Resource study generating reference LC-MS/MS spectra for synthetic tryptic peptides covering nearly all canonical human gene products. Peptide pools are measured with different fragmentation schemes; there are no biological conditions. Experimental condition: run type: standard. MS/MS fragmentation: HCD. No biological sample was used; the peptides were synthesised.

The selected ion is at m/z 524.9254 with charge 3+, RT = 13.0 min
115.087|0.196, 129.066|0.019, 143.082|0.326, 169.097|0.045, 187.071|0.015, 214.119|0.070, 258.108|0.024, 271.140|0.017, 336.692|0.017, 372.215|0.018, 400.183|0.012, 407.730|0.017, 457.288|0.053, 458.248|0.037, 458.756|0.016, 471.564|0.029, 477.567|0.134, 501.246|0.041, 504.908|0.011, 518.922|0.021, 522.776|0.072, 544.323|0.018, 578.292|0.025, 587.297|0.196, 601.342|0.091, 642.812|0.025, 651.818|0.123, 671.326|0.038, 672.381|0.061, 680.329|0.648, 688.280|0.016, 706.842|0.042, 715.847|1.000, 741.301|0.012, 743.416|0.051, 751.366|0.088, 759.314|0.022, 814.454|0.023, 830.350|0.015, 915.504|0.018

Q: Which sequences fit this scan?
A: AAAGEEETAAAGSPGRK (confidence 0.99)

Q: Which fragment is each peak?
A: 715.847 y15(2+), 680.329 y14(2+), 143.082 b2, 587.297 y12(2+), 115.087 a2, 477.567 y15(3+), 651.818 y13(2+), 601.342 y6, 751.366 y16(2+), 522.776 y11(2+), 214.119 b3, 672.381 y7, 457.288 y4, 743.416 y8, 706.842 y15-H2O(2+), 501.246 y16(3+), 671.326 y14-H2O(2+), 642.812 y13-H2O(2+), 578.292 y12-H2O(2+), 258.108 AGE internal, 814.454 y9, 759.314 b8, 518.922 parent-H2O(3+), 129.066 AG internal, 544.323 y5, 915.504 y10, 372.215 y8(2+), 336.692 y7(2+), 271.140 b4, 407.730 y9(2+), 830.350 b9, 187.071 GE internal, 400.183 b5, 741.301 b8-H2O